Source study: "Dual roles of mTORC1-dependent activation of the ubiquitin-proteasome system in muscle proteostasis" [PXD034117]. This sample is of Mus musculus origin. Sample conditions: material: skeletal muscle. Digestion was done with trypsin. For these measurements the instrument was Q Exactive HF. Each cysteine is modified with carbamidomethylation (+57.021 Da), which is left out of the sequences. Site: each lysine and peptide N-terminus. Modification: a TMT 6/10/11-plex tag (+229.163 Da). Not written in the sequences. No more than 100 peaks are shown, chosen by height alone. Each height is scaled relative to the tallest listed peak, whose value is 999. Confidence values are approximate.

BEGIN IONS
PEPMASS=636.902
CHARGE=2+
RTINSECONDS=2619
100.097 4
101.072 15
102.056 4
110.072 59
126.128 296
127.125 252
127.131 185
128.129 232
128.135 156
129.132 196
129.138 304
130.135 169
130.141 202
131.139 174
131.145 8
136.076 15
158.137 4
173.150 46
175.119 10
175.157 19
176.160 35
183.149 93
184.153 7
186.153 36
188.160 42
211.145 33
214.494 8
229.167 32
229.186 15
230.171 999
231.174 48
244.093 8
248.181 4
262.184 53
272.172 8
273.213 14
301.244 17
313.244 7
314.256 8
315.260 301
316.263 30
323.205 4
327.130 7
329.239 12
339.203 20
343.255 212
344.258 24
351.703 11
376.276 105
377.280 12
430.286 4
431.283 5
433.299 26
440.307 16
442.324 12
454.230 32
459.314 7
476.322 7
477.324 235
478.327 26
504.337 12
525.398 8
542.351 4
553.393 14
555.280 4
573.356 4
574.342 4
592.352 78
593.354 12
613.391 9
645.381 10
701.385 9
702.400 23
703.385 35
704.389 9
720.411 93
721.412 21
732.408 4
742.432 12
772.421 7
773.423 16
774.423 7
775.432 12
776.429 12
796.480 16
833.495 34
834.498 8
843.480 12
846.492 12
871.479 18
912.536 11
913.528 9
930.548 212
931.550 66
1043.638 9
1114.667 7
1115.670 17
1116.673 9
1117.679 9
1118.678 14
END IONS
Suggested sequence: IPIQDTK
Certainty: firm, 99%
Molecular formula: C52[13C]8H103N11[15N]2O16
Bond coverage: 6 of 6
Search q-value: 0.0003
Protein match: Titin (Ttn, A2ASS6)
Location: 26346-26352
Peaks accounted for: 376.276: y1 | 477.324: y2 | 592.352: y3 | 720.411: y4 | 833.495: y5 | 930.548: y6 | 343.255: b1 | 440.307: b2 | 553.393: b3 | 796.480: b5 | 459.314: y2-H2O | 574.342: y3-H2O | 702.400: y4-H2O | 703.385: y4-NH3 | 351.703: y4-H2O²⁺ | 912.536: y6-H2O | 913.528: y6-NH3 | 315.260: a1 | 525.398: a3 | 183.149: internal PI-CO | 211.145: internal PI | 244.093: internal QD | 339.203: internal PIQ | 454.230: internal PIQD | 555.280: internal PIQDT | 101.072: immonium Q | 230.171: cleaved tag | 126.128: reporter | 127.125: reporter | 127.131: reporter | 128.129: reporter | 128.135: reporter | 129.132: reporter | 129.138: reporter | 130.135: reporter | 130.141: reporter | 131.139: reporter | 131.145: reporter | 184.153: internal PI-CO+i | 231.174: cleaved tag+i | 316.263: a1+i | 344.258: b1+i | 377.280: y1+i | 478.327: y2+i | 593.354: y3+i | 704.389: y4-NH3+i | 721.412: y4+i | 834.498: y5+i | 931.550: y6+i